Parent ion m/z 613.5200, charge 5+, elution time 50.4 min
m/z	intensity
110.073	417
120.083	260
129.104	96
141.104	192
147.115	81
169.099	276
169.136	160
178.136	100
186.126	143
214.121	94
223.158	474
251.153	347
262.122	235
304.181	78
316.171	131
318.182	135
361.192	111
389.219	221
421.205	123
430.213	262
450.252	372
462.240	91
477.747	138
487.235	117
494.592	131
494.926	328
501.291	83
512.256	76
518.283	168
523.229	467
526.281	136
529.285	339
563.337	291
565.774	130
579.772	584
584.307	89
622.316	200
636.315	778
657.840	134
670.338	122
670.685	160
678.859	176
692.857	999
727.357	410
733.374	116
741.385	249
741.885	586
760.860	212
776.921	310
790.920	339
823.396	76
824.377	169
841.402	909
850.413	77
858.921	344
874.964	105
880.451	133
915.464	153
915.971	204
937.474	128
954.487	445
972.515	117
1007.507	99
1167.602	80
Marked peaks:
841.40	y9
741.89	y15^2
954.49	y10
110.07	Imm-H
727.36	y8
529.29	int. PAFNV
494.93	y15^3
430.21	int. PAFN
120.08	Imm-F
389.22	y4
824.38	y9-17
477.75	y10^2
526.28	y5
318.18	y3
657.84	y13^2
316.17	int. PAF
421.21	y9^2
670.34	y7
733.37	y15-17^2
361.19	int. FNV
129.10	y1-18
584.31	y12^2
147.12	y1
1167.60	y12
823.40	y9-18
Best candidate: (ac)-HIADLAGNPDLILPVPAFNVINGGSHAGNK
Reliability: good, 90%
Monoisotopic mass: 3062.5938 Da | Mass error: -9.8 ppm | Intensity explained: 39% | Backbone bonds with an ion: 11 of 29 | Source protein: Beta-enolase (ENO3, P13929) | Location: 133-162 | Organism: Homo sapiens | Measured neutral mass: 3062.564 Da

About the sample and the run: Source species: Homo sapiens. enzyme=trypsin. Peptides were fragmented with HCD.